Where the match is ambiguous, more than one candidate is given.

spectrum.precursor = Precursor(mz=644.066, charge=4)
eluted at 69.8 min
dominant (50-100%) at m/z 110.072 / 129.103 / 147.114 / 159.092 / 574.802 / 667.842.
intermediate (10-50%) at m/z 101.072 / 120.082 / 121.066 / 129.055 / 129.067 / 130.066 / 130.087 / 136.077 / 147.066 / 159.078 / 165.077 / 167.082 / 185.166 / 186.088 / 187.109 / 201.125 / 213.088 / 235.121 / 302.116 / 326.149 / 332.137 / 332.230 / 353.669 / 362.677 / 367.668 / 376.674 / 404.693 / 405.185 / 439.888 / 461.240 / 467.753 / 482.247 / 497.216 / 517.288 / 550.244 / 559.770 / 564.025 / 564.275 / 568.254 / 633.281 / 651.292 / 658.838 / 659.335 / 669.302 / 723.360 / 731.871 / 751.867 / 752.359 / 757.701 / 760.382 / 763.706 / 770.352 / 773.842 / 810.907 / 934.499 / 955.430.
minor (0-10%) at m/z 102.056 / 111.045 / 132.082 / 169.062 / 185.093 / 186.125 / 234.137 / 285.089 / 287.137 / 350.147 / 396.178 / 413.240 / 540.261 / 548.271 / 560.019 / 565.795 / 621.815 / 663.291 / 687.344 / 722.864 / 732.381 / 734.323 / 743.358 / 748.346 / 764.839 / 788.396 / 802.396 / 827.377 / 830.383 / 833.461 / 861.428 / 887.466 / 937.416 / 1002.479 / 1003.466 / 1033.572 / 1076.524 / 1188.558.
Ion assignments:
y1: 147.11
y3: 332.23
y8: 934.50
y8^2+: 467.75
y9: 1033.57
y9^2+: 517.29
y10^2+: 574.80
y11^2+: 667.84
y12^2+: 731.87
y13^2+: 760.38
y14^2+: 810.91
y15^2+: 861.43
y19^2+: 1076.52
y20^3+: 763.71
y1-18: 129.10
y1-17: 130.09
y10-18^2+: 565.80
y11-18^2+: 658.84
y12-18^2+: 722.86
y12-17^2+: 723.36
y13-17^2+: 751.87
y14-17^2+: 802.40
a1: 129.07
TG internal: 159.08
PD-28 internal: 185.09
GQ internal: 186.09
GK internal: 186.13
VT internal: 201.13
PD internal: 213.09
HP internal: 235.12
TGQ internal: 287.14
WD internal: 302.12
HPD internal: 350.15
HPDF internal: 497.22
imm. Q: 101.07
imm. E: 102.06
imm. H: 110.07
imm. F: 120.08
imm. W: 159.09
y11-18^2+ isotope: 659.34
Peptide call: (ac)-NKHPDFATTGQWDVTTERDGKK
Chance of being right: 0.90
Elemental formula: C111H169N33O38; Intensity explained: 54%; Backbone bonds with an ion: 12 of 21; From protein: Flavin-containing monooxygenase 3 (FMO3, P31513); Location: 114-135; Species: Homo sapiens

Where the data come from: The sample originates from Homo sapiens. Conditions of this sample: method: Q Exactive, LC-MS/MS. The fragmentation method was HCD.